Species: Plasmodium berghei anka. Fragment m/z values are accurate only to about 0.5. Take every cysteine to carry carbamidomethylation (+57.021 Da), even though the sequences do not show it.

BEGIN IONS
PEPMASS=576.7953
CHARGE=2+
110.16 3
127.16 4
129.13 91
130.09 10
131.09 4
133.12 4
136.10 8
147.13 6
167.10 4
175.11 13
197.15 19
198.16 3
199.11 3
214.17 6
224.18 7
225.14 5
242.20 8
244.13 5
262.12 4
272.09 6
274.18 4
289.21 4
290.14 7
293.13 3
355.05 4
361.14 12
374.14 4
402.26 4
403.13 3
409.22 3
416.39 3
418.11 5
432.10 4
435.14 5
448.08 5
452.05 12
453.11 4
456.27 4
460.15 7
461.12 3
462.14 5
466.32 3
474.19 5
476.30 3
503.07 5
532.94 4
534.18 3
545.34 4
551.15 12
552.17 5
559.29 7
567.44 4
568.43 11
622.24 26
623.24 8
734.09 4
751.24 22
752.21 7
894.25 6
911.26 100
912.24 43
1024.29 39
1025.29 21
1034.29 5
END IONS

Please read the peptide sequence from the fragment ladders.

Charge 2+ and m/z 576.7953 put the neutral mass of the precursor at 1151.576 Da.

y ions: C-terminus first, starting mass water plus a proton (19.018):
y1 175.11: +156.09 = R
y3 452.05: +276.94 = a gap consistent with N + Y
y4 551.15: +99.10 = V
y5 622.24: +71.09 = A
y6 751.24: +129.00 = E
y7 911.26: +160.02 = C(+57.02)
y8 1024.29: +113.03 = L/I
What remains between the final y ion and the whole peptide (MH+)? 128.29 = K/Q

Partial sequence: (K/Q)LCEAV[276.94 Da]R. Each L may be isoleucine.

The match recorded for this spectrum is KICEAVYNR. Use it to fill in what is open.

YN weighs 277.106, for the gap of 276.94.
The peptide's calculated mass is 1151.576 Da.

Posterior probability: 99%
Fragment matches:
136.10,imm. Y
175.11,y1
214.17,a2
224.18,b2-H2O
242.20,b2
272.09,y2-NH3
374.14,a3
435.14,y3-NH3
452.05,y3
453.11,y3 M+1
551.15,y4
552.17,y4 M+1
568.43,p-NH3++
622.24,y5
623.24,y5 M+1
751.24,y6
752.21,y6 M+1
894.25,y7-NH3
911.26,y7
912.24,y7 M+1
1024.29,y8
1025.29,y8 M+1